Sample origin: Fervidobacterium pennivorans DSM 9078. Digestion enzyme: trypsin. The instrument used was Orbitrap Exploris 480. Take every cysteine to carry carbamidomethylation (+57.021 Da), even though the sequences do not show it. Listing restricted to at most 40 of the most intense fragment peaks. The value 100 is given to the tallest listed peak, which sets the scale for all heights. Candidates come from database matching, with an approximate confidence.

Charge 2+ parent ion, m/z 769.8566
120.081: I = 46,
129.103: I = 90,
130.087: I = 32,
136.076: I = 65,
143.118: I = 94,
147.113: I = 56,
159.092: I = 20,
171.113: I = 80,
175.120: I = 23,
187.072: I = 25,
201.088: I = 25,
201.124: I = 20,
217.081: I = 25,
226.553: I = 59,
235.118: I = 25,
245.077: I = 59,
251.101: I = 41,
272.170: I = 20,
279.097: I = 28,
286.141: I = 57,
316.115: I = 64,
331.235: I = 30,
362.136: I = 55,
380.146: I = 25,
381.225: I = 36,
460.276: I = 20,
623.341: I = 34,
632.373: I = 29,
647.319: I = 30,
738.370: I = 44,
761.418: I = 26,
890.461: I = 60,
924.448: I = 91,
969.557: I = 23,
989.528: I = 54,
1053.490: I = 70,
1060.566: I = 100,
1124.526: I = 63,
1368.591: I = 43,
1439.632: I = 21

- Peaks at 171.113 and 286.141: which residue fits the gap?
  It works out to 115.028, which fits aspartate (D) (residue mass 115.027).

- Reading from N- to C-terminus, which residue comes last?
  Lysine, written K.

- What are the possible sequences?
  * VADEAEWDYEALK, 99%

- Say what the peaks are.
  m/z 147.113: y1
m/z 331.235: y3
m/z 460.276: y4
m/z 623.341: y5
m/z 738.370: y6
m/z 924.448: y7
m/z 1053.490: y8
m/z 1124.526: y9
m/z 1368.591: y11
m/z 1439.632: y12
m/z 171.113: b2
m/z 286.141: b3
m/z 129.103: y1-H2O
m/z 130.087: y1-NH3
m/z 143.118: a2
m/z 187.072: int AD
m/z 201.088: int EA
m/z 217.081: int DE-CO
m/z 245.077: int DE
m/z 251.101: int DY-CO
m/z 279.097: int DY
m/z 316.115: int ADE
m/z 136.076: imm Y
m/z 159.092: imm W